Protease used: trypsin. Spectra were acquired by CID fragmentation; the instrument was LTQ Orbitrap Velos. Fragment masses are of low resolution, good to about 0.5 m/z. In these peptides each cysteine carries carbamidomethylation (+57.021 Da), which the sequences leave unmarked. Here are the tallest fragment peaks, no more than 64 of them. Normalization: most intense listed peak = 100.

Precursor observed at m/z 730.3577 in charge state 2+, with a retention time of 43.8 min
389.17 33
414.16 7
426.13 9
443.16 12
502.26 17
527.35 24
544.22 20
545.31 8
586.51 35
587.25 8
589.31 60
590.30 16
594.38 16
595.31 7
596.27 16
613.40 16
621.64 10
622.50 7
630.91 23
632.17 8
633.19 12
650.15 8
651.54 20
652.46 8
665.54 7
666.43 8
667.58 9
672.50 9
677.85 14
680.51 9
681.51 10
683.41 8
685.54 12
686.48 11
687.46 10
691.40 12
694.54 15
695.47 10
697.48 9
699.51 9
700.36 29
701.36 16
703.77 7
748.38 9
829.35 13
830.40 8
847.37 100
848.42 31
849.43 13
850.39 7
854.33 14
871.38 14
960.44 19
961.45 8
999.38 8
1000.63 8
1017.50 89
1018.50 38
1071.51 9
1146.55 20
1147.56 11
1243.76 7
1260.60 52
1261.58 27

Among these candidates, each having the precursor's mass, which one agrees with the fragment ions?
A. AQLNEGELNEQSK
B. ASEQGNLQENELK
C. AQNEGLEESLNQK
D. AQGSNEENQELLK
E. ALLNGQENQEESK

Which one? C, AQNEGLEESLNQK. How many b and y ions does each candidate match? 6 for A, 8 for B, 14 for C, 6 for D and 1 for E.

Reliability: 0.99
Ions assigned: y3 389.17 | y4 502.26 | y5 589.31 | y7 847.37 | y8 960.44 | y9 1017.50 | y10 1146.55 | y11 1260.60 | y11++ 630.91 | b4 443.16 | b6 613.40 | b8 871.38 | b10 1071.51 | y6-H2O 700.36 | y7-H2O 829.35 | y9-H2O 999.38 | b4-NH3 426.13 | b6-NH3 596.27 | b8-NH3 854.33 | y5 M+1 590.30 | y7 M+1 848.42 | y8 M+1 961.45 | y9 M+1 1018.50 | y10 M+1 1147.56 | y11 M+1 1261.58